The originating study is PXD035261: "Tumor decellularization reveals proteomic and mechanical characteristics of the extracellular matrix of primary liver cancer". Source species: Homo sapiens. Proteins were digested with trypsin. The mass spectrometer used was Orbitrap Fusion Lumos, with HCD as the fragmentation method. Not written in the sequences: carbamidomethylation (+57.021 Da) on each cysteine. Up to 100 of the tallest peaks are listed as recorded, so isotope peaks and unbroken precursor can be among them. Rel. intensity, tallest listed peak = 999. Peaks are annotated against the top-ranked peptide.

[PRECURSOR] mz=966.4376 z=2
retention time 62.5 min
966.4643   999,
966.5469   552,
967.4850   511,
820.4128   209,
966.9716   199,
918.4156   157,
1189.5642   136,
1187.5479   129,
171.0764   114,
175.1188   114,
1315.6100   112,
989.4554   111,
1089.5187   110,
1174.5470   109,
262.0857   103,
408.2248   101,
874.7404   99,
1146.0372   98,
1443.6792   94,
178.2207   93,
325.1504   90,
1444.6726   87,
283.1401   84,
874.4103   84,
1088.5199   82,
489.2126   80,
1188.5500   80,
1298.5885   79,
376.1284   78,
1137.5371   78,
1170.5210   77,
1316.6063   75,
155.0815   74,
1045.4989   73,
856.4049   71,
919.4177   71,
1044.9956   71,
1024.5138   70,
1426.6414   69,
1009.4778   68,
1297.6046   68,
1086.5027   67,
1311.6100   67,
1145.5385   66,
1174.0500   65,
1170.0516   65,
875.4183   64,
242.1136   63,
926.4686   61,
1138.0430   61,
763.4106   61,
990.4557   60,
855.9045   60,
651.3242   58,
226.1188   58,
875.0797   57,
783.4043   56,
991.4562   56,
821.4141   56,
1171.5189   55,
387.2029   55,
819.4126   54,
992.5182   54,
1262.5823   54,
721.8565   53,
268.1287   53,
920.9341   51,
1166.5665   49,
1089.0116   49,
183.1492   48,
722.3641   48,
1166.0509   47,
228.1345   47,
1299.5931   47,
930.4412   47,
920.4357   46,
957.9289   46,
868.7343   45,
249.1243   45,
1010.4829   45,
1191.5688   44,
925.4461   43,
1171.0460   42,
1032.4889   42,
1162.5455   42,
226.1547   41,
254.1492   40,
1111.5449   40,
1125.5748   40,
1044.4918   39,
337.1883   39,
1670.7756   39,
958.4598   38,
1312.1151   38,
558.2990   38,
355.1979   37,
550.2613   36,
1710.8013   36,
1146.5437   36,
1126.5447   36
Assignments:
* 1187.55 = y10
* 1315.61 = y11
* 262.09 = b2
* 408.22 = y4
* 1443.68 = y12
* 1444.67 = y12 isotope
* 489.21 = b4
* 1188.55 = y10 isotope
* 1298.59 = y11-NH3
* 376.13 = b3
* 1170.52 = y10-NH3
* 1316.61 = y11 isotope
* 1426.64 = y12-NH3
* 1297.60 = y11-H2O
* 1086.50 = y9
* 926.47 = y8
* 763.41 = y7
* 1171.52 = y10-NH3 isotope
* 1299.59 = y11-NH3 isotope
* 957.93 = precursor-NH3^2
Hits: {"TCNLQQTCYNLQGGFK": 0.99}
Modifications: only the fixed ones | Molecular formula: C81H126N24O27S2 | Theoretical neutral mass: 1930.8666 Da | Bonds covered: 9 of 15 | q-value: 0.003 | Protein: Fibulin-5 (FBLN5, Q9UBX5) | Observed mass: 1930.861 Da | Order not shown by the fragments: T1-C2, N10-Q12, G13-K16